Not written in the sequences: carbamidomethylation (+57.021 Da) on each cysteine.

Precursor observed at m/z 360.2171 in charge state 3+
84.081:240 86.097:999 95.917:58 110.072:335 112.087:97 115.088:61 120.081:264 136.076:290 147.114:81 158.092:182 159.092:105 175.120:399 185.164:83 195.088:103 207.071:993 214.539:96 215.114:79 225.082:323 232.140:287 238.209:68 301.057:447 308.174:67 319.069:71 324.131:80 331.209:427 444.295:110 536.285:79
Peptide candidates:
* LGHEVVLVGR (very high, 99%)
Error: -0.0 ppm; Bonds covered: 6 of 9; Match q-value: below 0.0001; Precursor neutral mass: 1077.629 Da; Residues whose order the peaks leave open: L1-H3, E4-V5
Fragment assignments: 86.097 L/I immonium, 110.072 H immonium, 112.087 R-NH3 immonium, 158.092 y1-NH3+, 175.120 y1+, 195.088 int. GH, 215.114 y2-NH3+, 232.140 y2+, 308.174 b3+, 324.131 int. GHE, 331.209 y3+, 444.295 y4+, 536.285 b5+

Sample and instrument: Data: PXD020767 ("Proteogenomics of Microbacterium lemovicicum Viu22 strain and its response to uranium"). Sample origin: Microbacterium sp. LEw-1055. The sample: strain: Viu22. Enzymatic digestion was performed using trypsin. Run on Q Exactive HF.